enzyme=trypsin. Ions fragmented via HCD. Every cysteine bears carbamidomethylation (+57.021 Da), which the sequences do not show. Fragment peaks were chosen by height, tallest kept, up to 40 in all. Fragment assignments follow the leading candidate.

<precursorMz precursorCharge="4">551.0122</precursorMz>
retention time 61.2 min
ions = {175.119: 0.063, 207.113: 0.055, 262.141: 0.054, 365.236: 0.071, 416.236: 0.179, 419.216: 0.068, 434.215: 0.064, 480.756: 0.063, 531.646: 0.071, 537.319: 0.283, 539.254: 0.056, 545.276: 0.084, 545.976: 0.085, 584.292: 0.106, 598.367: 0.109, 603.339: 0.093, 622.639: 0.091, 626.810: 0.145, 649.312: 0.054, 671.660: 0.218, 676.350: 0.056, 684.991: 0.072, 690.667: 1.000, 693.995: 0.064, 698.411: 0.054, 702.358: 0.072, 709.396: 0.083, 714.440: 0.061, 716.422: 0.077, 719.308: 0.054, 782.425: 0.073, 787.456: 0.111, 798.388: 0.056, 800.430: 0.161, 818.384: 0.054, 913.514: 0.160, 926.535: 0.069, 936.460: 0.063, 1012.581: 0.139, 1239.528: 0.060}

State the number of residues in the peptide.
It has 17 residues.

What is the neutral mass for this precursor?
2200.020 Da, the result of (m/z minus 1.00728) times 4.

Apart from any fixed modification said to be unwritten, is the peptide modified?
None to report.

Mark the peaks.
mz,ion
175.12,y1 +R
434.22,y3 +CV
416.24,y6++ +LRQ
480.76,y7++ +E
545.28,y8++ +E
626.81,y9++ +Y
676.35,y10++ +V
584.29,y13+++ +REN
622.64,y14+++ +D
671.66,y15+++ +F
690.67,y16+++ +G

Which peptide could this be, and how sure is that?
MGFDRENVYEELRQCVR
Match probability: 99%

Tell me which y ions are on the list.
y1, y3, y6, y7, y8, y9, y10, y13, y14, y15 and y16.

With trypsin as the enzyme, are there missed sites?
Uncut after R5 and R13; total 2.

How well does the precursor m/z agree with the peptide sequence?
Against the calculated m/z of 551.0111, the error is +2.0 ppm.